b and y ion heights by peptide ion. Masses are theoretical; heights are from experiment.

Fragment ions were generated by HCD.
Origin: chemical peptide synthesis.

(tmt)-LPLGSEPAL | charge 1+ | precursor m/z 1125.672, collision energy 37
132.102, 0.01 = y(1)
203.139, 0.06 = y(2)
300.192, 0.26 = y(3)
343.254, 1.00 = b(1)
429.234, 0.01 = y(4)
440.307, 0.15 = b(2)
553.391, 0.15 = b(3)
610.413, 0.14 = b(4)
697.445, 0.16 = b(5)
783.425, 0.06 = y(8)
826.487, 0.14 = b(6)
923.540, 0.02 = b(7)
994.577, 0.01 = b(8)

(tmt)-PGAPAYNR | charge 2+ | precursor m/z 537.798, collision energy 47
175.119, 0.92 = y(1)
289.162, 0.08 = y(2)
384.244, 0.42 = b(2)
452.225, 0.10 = y(3)
455.282, 1.00 = b(3)
552.334, 0.14 = b(4)
620.315, 0.30 = y(5)
623.371, 0.53 = b(5)
691.352, 0.11 = y(6)
748.374, 0.12 = y(7)
786.435, 0.08 = b(6)

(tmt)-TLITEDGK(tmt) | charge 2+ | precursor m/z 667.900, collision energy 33
331.218, 0.74 = b(1)
376.276, 0.37 = y(1)
433.297, 1.00 = y(2)
444.302, 0.52 = b(2)
548.324, 0.22 = y(3)
557.386, 0.37 = b(3)
658.434, 0.16 = b(4)
677.367, 0.16 = y(4)
778.414, 0.45 = y(5)
787.476, 0.08 = b(5)
891.498, 0.27 = y(6)
902.503, 0.43 = b(6)
959.525, 0.08 = b(7)
1004.583, 0.21 = y(7)

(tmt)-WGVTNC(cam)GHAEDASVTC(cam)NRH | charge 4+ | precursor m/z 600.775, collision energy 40
156.077, 0.39 = y(1)
293.629, 0.11 = y(4)++
312.178, 0.03 = y(2)
344.153, 0.18 = y(5)++
416.250, 0.17 = b(1)
426.221, 0.18 = y(3)
473.271, 0.34 = b(2)
571.274, 0.65 = b(8)++
572.339, 0.37 = b(3)
586.251, 0.47 = y(4)
606.793, 0.29 = b(9)++
643.276, 0.06 = y(17)+++
671.314, 0.30 = b(10)++
673.387, 0.24 = b(4)
687.299, 0.73 = y(5)
728.827, 1.00 = b(11)++
764.346, 0.20 = b(12)++
786.368, 0.13 = y(6)
787.430, 0.23 = b(5)
807.862, 0.07 = b(13)++
873.400, 0.07 = y(7)
944.437, 0.05 = y(8)
947.461, 0.21 = b(6)
1004.482, 0.49 = b(7)
1141.541, 0.06 = b(8)

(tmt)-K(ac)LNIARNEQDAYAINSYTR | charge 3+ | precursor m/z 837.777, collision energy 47
175.119, 0.88 = y(1)
200.642, 0.05 = b(1)++
276.167, 0.16 = y(2)
314.205, 0.12 = b(3)++
370.747, 0.12 = b(4)++
400.276, 1.00 = b(1)
439.230, 0.09 = y(3)
484.316, 0.06 = b(6)++
513.360, 0.31 = b(2)
526.262, 0.12 = y(4)
541.338, 0.04 = b(7)++
605.859, 0.09 = b(8)++
627.403, 0.81 = b(3)
640.305, 0.11 = y(5)
669.888, 0.05 = b(9)++
727.402, 0.60 = b(10)++
740.487, 0.22 = b(4)
753.389, 0.06 = y(6)
762.920, 0.19 = b(11)++
811.524, 0.15 = b(5)
824.426, 0.09 = y(7)
844.452, 0.11 = b(12)++
879.970, 0.04 = b(13)++
987.489, 0.05 = y(8)
1056.527, 0.02 = y(18)++
1058.526, 0.17 = y(9)
1173.553, 0.03 = y(10)
1301.612, 0.02 = y(11)
1453.796, 0.02 = b(10)

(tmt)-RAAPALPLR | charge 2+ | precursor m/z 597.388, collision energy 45
175.119, 1.00 = y(1)
288.203, 0.03 = y(2)
313.203, 0.14 = b(4)++
348.721, 0.18 = b(5)++
369.237, 0.14 = y(7)++
385.256, 0.12 = y(3)
386.271, 0.17 = b(1)
405.263, 0.11 = b(6)++
453.790, 0.04 = b(7)++
457.308, 0.04 = b(2)
498.340, 0.04 = y(4)
528.346, 0.06 = b(3)
569.377, 0.02 = y(5)
625.398, 0.06 = b(4)
666.430, 0.12 = y(6)
696.435, 0.27 = b(5)
737.467, 0.08 = y(7)
808.504, 0.18 = y(8)
809.519, 0.20 = b(6)

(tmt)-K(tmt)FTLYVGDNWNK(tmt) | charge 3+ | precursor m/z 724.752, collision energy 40
294.218, 0.12 = b(1)++
367.752, 0.15 = b(2)++
376.276, 1.00 = y(1)
418.276, 0.97 = b(3)++
474.818, 0.83 = b(4)++
490.319, 0.62 = y(2)
556.349, 0.54 = b(5)++
587.428, 0.22 = b(1)
605.884, 0.10 = b(6)++
634.394, 0.09 = b(7)++
676.398, 0.23 = y(3)
691.908, 0.28 = b(8)++
734.497, 0.08 = b(2)
748.929, 0.08 = b(9)++
790.441, 0.26 = y(4)
835.544, 0.21 = b(3)
905.468, 0.06 = y(5)
948.628, 0.27 = b(4)
962.489, 0.32 = y(6)
1061.558, 0.14 = y(7)
1111.692, 0.21 = b(5)
1210.760, 0.07 = b(6)
1224.621, 0.10 = y(8)
1382.808, 0.04 = b(8)